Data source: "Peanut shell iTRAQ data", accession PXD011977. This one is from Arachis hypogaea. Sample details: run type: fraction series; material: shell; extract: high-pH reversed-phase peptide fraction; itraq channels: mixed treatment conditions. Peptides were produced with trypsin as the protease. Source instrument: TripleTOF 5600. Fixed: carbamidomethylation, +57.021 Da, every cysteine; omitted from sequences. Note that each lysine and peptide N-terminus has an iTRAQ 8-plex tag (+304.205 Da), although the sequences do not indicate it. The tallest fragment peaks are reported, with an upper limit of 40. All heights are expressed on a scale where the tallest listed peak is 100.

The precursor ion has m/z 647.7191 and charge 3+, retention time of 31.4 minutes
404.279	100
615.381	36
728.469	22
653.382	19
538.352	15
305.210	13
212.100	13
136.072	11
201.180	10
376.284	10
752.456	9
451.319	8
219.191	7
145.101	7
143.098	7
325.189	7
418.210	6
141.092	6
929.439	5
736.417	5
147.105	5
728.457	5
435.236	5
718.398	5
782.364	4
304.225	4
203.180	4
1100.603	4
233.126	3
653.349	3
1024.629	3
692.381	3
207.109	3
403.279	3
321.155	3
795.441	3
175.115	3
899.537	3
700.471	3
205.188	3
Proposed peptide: VPNLIGGSFVDSK
Match probability: 0.99
Matched intensity: 56%; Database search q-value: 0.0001; Neutral mass: 1940.135 Da
Identified fragments: 325.189 int(PNL) | 376.284 a1 | 404.279 b1 | 451.319 y1 | 538.352 y2 | 615.381 b3 | 653.382 y3 | 700.471 a4 | 728.457 b4 | 752.456 y4 | 1024.629 b8-H2O | 1100.603 y8